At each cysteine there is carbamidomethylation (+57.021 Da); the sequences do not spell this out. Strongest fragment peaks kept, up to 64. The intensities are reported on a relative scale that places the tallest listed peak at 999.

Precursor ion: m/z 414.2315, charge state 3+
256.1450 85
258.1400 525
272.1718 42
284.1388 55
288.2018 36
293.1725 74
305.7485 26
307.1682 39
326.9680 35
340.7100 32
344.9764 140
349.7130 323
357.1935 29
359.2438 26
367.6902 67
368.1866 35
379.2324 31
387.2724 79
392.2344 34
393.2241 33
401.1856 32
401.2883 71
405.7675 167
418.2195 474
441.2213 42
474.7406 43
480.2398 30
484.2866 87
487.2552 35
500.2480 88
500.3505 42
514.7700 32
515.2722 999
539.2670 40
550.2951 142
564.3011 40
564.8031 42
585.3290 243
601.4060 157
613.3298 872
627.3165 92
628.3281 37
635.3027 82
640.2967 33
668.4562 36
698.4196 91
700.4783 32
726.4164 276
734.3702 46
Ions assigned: 418.2195 (y3+ +WGR) | 515.2722 (y4+ +P) | 258.1400 (y4++) | 514.7700 (y8++) | 564.3011 (y9++ +V) | 484.2866 (b4+) | 613.3298 (b5+ +E) | 307.1682 (b5++) | 726.4164 (b6+ +L) | 698.4196 (a6+) | 256.1450 (internal PW-CO) | 284.1388 (internal PW) | 500.2480 (internal VRDE) | 564.8031 (y9++ isotope)
Best match: LVRDELPWGR (confidence 99%)
Formula: C56H89N17O15; Monoisotopic mass: 1239.6724 Da; Error: +0.2 ppm; Explained intensity: 60%; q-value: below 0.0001; Measured neutral mass: 1239.673 Da; Order not fixed by the main ion series: R3-D4, W8-R10

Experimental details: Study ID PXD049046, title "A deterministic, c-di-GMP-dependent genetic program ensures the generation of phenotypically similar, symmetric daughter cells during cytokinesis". The analysed material came from Myxococcus xanthus. Conditions of this sample: material: cells; treatment: biotin 100 µM and cephalexin 35 µg/ml; time: 4 h; medium: 1% CTT liquid medium; extract: streptavidin enrichment of biotinylated proteins, on-bead tryptic digest. Peptides were generated by digestion with trypsin. How were the spectra acquired? On Orbitrap Exploris 480, using HCD.